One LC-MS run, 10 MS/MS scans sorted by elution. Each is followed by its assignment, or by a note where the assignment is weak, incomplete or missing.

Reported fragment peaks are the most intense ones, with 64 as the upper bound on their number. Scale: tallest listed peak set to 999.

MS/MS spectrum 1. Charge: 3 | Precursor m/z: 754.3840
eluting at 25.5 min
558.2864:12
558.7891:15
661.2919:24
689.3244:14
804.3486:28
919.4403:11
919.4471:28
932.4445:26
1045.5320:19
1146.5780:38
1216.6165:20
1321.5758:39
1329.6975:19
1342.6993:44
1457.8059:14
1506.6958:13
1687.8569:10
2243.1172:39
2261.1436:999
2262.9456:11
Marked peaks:
  689.3244 y6
  804.3486 y7
  932.4445 y8
  1045.5320 y9
  1146.5780 y10
  1342.6993 y12
  919.4471 b8
  558.2864 b10²⁺
  1216.6165 b11
  1329.6975 b12
  1457.8059 b13
  1687.8569 b15
  2261.1436 parent
  558.7891 b10²⁺ M+1
Proposed sequence: RGGKPYMEPVTLKDDNGEVR - 90%
Monoisotopic mass: 2260.1270 Da
Explained intensity: 90%
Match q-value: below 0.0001
Residues the ladder does not order: R1-E8, P9-V10, N16-R20

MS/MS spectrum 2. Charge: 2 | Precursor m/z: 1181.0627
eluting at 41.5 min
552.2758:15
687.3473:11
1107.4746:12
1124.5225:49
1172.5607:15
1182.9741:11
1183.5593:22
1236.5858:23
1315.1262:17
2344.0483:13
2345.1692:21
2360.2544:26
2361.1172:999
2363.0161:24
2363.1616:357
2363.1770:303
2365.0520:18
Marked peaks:
  552.2758 b5
  1236.5858 b11
  1172.5607 parent-NH3²⁺
  2361.1172 parent
Proposed sequence: VDTHVYSGYTIPSNYDSMIAK - 60%

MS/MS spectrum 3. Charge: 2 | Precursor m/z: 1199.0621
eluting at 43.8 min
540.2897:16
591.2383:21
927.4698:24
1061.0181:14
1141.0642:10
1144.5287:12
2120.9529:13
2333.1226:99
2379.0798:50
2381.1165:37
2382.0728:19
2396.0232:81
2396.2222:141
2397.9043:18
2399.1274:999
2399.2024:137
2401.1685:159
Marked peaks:
  540.2897 y4
  927.4698 y8
  1061.0181 y18²⁺
  591.2383 b5
Proposed sequence: M(+15.99)ESNIIFNKDFDSNSVYVMK - 60%

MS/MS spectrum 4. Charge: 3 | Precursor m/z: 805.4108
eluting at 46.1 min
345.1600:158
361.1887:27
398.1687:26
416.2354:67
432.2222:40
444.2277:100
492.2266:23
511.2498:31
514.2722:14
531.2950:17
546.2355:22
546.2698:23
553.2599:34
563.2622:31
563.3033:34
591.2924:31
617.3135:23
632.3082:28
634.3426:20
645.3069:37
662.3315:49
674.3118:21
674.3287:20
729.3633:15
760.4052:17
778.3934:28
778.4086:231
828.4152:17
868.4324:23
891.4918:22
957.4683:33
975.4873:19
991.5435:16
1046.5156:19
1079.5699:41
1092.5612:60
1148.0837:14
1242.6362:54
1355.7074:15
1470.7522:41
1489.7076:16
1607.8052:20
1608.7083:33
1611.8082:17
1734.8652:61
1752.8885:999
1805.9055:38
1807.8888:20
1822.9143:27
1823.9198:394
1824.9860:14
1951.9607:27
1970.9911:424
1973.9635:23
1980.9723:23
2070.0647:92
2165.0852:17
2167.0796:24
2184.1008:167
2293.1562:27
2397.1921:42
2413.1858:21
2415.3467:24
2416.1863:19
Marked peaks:
  553.2599 y4
  778.4086 y6
  891.4918 y7
  1079.5699 y9
  1242.6362 y10
  1355.7074 y11
  1470.7522 y12
  828.4152 y14²⁺
  1752.8885 y15
  1823.9198 y16
  1970.9911 y17
  2070.0647 y18
  2184.1008 y19
  1092.5612 y19²⁺
  345.1600 b3
  444.2277 b4
  591.2924 b5
  662.3315 b6
  760.4052 y6-H2O
  1734.8652 y15-H2O
  868.4324 y15-NH3²⁺
  1805.9055 y16-H2O
  2167.0796 y19-NH3
  645.3069 b6-NH3
  416.2354 a4
  563.3033 a5
  634.3426 a6
  361.1887 int(NVF)
  398.1687 int(PGQD)
  432.2222 int(NVFA)
  511.2498 int(PGQDI)
  632.3082 int(PKNEY)
  674.3118 int(PGQDIY)
Proposed sequence: MVNVFAPGQDIYSTIPKNEYK - 99%
Monoisotopic mass: 2413.1988 Da
Explained intensity: 83%
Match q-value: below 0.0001
Residues the ladder does not order: M1-V2, G8-Q9, S13-T14, P16-K17, N18-K21

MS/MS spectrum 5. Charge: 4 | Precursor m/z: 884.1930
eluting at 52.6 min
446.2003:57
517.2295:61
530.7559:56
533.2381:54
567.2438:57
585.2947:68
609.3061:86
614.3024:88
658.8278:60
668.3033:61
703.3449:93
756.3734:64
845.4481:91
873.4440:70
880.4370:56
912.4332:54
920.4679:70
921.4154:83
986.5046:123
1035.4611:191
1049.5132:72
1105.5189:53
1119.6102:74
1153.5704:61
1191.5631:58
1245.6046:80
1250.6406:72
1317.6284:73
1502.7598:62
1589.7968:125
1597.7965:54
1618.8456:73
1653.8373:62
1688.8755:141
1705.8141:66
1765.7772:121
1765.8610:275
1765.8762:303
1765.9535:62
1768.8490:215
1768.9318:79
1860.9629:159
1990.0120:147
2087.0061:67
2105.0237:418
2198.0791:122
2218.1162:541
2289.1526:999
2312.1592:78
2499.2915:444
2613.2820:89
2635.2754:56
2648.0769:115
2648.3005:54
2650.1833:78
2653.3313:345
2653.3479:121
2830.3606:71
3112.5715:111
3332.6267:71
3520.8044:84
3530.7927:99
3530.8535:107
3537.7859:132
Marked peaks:
  1502.7598 y12
  1589.7968 y13
  1688.8755 y14
  1860.9629 y16
  1990.0120 y17
  2105.0237 y18
  2218.1162 y19
  2289.1526 y20
  2499.2915 y22
  533.2381 b5
  703.3449 b7
  921.4154 b9
  1035.4611 b10
  1245.6046 b12
  986.5046 y17-H2O²⁺
  2087.0061 y18-H2O
  3112.5715 y28-NH3
  614.3024 b6-H2O
  756.3734 b8-H2O
Proposed sequence: SVSMQVAAM(+15.99)NPIALDETAVSQETIDKELEIER - 90%
Monoisotopic mass: 3532.7277 Da
Explained intensity: 48%
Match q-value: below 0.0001
Residues the ladder does not order: S1-Q5, V6-A7, A8-M9, P11-I12, T17-A18, Q21-R32

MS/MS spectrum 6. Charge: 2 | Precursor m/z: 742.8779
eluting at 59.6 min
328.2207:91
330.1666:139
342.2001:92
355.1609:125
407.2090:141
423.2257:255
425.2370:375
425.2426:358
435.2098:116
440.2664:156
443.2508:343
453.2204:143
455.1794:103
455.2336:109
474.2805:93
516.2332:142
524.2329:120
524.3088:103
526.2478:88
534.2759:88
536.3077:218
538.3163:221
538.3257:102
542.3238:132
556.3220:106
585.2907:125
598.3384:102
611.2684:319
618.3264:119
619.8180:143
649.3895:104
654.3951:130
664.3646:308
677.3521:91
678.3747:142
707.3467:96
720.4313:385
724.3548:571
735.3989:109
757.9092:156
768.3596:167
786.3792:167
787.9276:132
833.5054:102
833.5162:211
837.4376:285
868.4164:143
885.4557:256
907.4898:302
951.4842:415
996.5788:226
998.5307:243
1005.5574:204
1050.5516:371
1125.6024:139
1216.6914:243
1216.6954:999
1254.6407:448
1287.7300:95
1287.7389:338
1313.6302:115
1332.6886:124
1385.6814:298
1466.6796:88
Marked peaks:
  524.2329 y4
  611.2684 y5
  724.3548 y6
  837.4376 y7
  951.4842 y8
  1050.5516 y9
  1254.6407 y11
  1385.6814 y12
  435.2098 b4
  534.2759 b5
Proposed sequence: VMGFVNILSFDDK - 99%
Monoisotopic mass: 1483.7381 Da
Explained intensity: 23%
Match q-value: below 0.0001
Residues the ladder does not order: G3-F4, F10-K13
Probable second peptide in the scan: IDLTIVGPEAPLVAGLKDEFK (3+), giving y3 423.2257, b4 443.2508, y8 907.4898, y11 1216.6954, y12 1287.7389

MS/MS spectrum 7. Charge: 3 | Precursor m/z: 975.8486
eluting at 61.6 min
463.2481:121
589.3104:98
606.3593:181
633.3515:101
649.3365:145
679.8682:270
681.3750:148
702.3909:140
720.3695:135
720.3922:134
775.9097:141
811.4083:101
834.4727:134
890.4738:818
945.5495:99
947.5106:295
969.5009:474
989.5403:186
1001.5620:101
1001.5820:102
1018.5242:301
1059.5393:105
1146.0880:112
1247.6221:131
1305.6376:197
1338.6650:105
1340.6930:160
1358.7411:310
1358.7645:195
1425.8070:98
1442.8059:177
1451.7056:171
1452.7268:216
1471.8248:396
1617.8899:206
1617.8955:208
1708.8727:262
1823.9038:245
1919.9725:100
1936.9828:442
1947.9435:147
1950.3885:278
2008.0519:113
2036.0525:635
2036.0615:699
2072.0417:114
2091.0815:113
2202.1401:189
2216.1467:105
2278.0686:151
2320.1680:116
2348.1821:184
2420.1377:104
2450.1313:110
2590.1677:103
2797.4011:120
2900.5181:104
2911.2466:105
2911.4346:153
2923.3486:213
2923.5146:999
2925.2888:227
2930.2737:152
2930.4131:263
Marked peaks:
  890.4738 y8
  989.5403 y9
  681.3750 b6
  589.3104 b11²⁺
  702.3909 b13²⁺
  775.9097 b14²⁺
  1708.8727 b16
  1823.9038 b17
  1936.9828 b18
  2036.0525 b19
  1018.5242 b19²⁺
  1919.9725 b18-NH3
  2202.1401 b21-H2O
  2008.0519 a19
Proposed sequence: VM(+15.99)HIALPIGNDLLM(+15.99)ASDIVPSFGQNLK - 90%
Monoisotopic mass: 2924.5140 Da
Explained intensity: 28%
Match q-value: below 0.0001
Residues the ladder does not order: V1-L6, P7-D11, A15-S16, P20-K27

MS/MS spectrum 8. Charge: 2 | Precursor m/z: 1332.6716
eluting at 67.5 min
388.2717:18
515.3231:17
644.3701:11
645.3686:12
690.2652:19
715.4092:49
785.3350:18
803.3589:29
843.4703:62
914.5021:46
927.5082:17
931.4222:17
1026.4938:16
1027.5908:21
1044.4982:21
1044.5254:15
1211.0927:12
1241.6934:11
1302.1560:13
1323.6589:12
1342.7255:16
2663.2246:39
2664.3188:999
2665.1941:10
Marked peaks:
  515.3231 y4
  644.3701 y5
  715.4092 y6
  843.4703 y7
  914.5021 y8
  1027.5908 y9
  1241.6934 y11
  1342.7255 y12
  690.2652 b6
  803.3589 b7
  931.4222 b8
  1044.4982 b9
  785.3350 b7-H2O
  1026.4938 b9-H2O
  1323.6589 parent-H2O²⁺
  2664.3188 parent
Proposed sequence: LMTDNDIQLDYTDVLAQAEQLVR - 99%
Monoisotopic mass: 2663.3112 Da
Explained intensity: 91%
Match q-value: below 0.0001
Residues the ladder does not order: L1-D6, D10-Y11, D13-V14, Q20-R23

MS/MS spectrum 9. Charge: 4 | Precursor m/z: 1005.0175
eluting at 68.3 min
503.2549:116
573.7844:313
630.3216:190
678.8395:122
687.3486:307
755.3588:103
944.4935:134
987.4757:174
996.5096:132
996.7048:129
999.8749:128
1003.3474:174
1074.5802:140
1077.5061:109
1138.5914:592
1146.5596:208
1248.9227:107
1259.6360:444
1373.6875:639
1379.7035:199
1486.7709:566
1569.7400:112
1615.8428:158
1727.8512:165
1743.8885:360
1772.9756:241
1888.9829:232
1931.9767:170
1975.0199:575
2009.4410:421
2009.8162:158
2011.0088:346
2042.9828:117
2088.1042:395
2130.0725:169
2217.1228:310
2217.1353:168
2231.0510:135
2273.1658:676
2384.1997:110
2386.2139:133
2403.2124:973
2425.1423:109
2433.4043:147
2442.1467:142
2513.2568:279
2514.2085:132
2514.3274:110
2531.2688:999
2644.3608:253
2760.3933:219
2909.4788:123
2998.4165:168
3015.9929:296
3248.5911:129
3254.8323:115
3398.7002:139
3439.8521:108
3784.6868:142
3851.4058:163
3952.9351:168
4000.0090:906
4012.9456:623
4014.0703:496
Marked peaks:
  1772.9756 y15
  944.4935 y16²⁺
  1975.0199 y17
  2088.1042 y18
  2217.1353 y19
  2403.2124 y21
  2531.2688 y22
  2644.3608 y23
  1379.7035 y24²⁺
  1146.5596 b11
  573.7844 b11²⁺
  1259.6360 b12
  630.3216 b12²⁺
  1373.6875 b13
  687.3486 b13²⁺
  1486.7709 b14
  1743.8885 b16
  2130.0725 b20
  2386.2139 y21-NH3
  2513.2568 y22-H2O
  2514.2085 y22-NH3
  987.4757 b9-NH3
  678.8395 b13-NH3²⁺
Proposed sequence: GQM(+15.99)VKPFEAAALNLQEGEISDPIESEFGYHIIQLVK - 90%
Monoisotopic mass: 4016.0241 Da
Explained intensity: 47%
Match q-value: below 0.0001
Residues the ladder does not order: G1-A11, P22-K36

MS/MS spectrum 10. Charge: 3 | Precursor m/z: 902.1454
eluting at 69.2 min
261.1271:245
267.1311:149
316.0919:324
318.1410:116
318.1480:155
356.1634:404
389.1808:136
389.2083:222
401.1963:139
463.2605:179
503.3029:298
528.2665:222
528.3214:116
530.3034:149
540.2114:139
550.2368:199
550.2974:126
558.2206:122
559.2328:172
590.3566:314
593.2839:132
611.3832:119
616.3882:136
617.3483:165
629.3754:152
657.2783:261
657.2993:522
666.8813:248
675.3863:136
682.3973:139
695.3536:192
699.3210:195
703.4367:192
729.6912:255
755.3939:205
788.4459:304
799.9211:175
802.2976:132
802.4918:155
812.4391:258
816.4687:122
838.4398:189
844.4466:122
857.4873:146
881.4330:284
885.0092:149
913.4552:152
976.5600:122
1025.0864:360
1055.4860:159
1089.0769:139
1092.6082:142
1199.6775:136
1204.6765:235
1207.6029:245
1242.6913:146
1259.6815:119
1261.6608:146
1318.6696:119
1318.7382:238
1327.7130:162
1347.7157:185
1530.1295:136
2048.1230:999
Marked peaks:
  590.3566 y6
  703.4367 y7
  802.4918 y8
  976.5600 y10
  1204.6765 y12
  1318.7382 y14
  816.4687 y17²⁺
  2048.1230 y21
  356.1634 b3
  558.2206 b5
  657.2993 b6
  857.4873 y18-NH3²⁺
  540.2114 b5-H2O
  1055.4860 b10-H2O
Proposed sequence: (-17.03)-QLMSDVPYGVLLSGGLDSSVISAITAK - 90%
Monoisotopic mass: 2703.4041 Da
Explained intensity: 30%
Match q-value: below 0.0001
Residues the ladder does not order: Q1-M3, S4-D5, P7-V10, L11-S13, L16-D17, S22-K27

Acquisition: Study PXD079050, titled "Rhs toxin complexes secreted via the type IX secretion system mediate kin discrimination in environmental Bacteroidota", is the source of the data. Organism: Chryseobacterium nematophagum. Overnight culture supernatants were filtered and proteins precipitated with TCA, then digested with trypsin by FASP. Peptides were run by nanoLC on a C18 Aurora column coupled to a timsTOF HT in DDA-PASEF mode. Recorded for this sample: material: culture supernatant (secreted proteins); time: overnight culture; extract: TCA precipitation. The digestion used trypsin. Instrument of acquisition: timsTOF HT.